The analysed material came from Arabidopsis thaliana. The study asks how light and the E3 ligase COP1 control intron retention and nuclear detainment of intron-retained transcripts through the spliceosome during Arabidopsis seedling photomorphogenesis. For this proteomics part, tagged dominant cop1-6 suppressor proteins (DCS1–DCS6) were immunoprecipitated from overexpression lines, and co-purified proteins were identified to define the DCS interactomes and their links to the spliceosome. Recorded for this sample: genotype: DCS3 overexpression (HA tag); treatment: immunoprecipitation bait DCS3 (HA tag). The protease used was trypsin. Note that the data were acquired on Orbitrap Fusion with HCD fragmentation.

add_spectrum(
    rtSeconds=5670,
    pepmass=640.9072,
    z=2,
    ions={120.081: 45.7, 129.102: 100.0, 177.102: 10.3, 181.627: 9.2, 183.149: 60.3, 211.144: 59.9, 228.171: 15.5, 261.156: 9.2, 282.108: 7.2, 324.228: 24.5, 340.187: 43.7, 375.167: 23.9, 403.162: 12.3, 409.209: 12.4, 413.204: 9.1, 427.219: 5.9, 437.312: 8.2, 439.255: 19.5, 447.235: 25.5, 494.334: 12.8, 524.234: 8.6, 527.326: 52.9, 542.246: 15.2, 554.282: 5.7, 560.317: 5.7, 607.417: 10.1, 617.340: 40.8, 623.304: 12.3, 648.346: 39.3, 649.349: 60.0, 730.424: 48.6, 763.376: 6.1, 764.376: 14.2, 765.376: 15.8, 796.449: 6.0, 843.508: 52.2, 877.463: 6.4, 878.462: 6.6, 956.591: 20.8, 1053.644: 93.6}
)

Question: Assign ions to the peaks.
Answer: y3 261.156; y4 447.235; y5 560.317; y6 617.340; y7 730.424; y8 843.508; y9 956.591; y10 1053.644; y10^2 527.326; b2 228.171; y1-18 129.102; b2-17 211.144; b6-17^2 324.228; int(PLIL) 437.312; int(PLILG) 494.334; int(PLILGI) 607.417

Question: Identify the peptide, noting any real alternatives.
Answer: KVPLILGIWGGK, probability 0.99

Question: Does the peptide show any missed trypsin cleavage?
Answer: The chain stayed uncut after K1, which makes 1.

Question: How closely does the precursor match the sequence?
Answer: The m/z should be 640.9081 in theory, so the error is -1.4 ppm.